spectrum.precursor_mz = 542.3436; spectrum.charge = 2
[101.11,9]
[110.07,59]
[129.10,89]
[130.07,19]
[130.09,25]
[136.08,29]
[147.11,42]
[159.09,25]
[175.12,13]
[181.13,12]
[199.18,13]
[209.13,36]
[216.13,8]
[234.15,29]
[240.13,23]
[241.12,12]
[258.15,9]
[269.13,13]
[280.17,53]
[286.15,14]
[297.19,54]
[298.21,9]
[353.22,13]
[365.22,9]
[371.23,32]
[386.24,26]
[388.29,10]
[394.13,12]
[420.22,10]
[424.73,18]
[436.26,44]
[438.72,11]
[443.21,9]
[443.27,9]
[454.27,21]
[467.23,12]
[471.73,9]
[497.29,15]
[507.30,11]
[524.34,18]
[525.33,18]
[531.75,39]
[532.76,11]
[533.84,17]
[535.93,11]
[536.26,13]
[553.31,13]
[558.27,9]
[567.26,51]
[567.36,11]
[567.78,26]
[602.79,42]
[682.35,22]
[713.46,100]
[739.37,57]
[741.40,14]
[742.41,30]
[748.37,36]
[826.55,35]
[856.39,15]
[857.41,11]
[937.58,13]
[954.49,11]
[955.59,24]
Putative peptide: KEIPIDKLK, probability 0.99
Mods: none | Elemental formula: C50H90N12O14 | Protein: Type-2 serine--tRNA ligase (serS, O30520) | Protein positions: 292-300 | Taxon: Methanococcus maripaludis | Measured neutral mass: 1082.673 Da | Order not shown by the fragments: P4-D6, K7-L8
Fragment annotation: 101.11 [a1]; 129.10 [y1-H2O]; 130.09 [y1-NH3]; 147.11 [y1]; 240.13 [b2-H2O]; 241.12 [b2-NH3]; 258.15 [b2]; 353.22 [b3-H2O]; 371.23 [b3]; 388.29 [y3]; 454.27 [PIDK internal]; 567.36 [PIDKL internal]; 713.46 [y6]; 826.55 [y7]; 937.58 [b8]; 955.59 [y8]
Probably mixed in: ERPAVEGHGEAAWSK (3+, m/z 541.94): 234.15 [y2]; 286.15 [b2]; 420.22 [y3]; 553.31 [b5]; 739.37 [b7]; 748.37 [y7]

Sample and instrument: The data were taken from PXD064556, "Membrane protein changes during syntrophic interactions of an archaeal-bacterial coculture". Organisms in this study: Nitratidesulfovibrio vulgaris str. Hildenborough and Methanococcus maripaludis S2. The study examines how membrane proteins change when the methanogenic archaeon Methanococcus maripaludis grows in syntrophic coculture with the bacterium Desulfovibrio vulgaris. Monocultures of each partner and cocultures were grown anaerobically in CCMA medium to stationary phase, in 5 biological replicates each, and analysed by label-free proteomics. Sample conditions: material: whole cells; medium: CCMA medium, anaerobic, 37 °C; time: stationary phase. The digestion used trypsin. Fragmentation by HCD; spectra measured on Orbitrap Exploris 480.